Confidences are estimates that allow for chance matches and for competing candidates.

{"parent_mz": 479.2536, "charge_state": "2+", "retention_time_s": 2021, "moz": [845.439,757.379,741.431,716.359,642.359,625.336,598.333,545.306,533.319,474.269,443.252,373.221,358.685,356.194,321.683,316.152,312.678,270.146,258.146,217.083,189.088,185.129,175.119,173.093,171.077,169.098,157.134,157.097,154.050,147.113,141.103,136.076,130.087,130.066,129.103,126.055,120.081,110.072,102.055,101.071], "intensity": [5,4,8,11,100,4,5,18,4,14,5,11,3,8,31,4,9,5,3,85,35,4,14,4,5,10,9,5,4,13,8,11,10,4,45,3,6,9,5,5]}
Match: SEVPATPTR
Est. probability: 99%
Not ruled out: none close
Modifications: none
Elemental formula: C40H68N12O15
Bond coverage: 6 of 8
Source protein: Uncharacterized protein (A0A8R2HTL0)
Protein's organism: Bombyx mori
Neutral mass: 956.493 Da
Order not fixed by the main ion series: S1-E2, P7-T8
Matched peaks:
175.12	y1
373.22	y3
474.27	y4
545.31	y5
642.36	y6
321.68	y6++
741.43	y7
217.08	b2
316.15	b3
356.19	y3-NH3
625.34	y6-NH3
312.68	y6-H2O++
189.09	a2
141.10	int PA-CO
169.10	int PA
173.09	int AT
270.15	int PAT
102.06	immonium E

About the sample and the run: Derived from Bombyx mori. Recorded for this sample: material: whole animal; time: pupa, day 3 post-pupation; stage: pupa. The protease used was trypsin. MS instrument: Orbitrap Exploris 480 | fragmentation: HCD.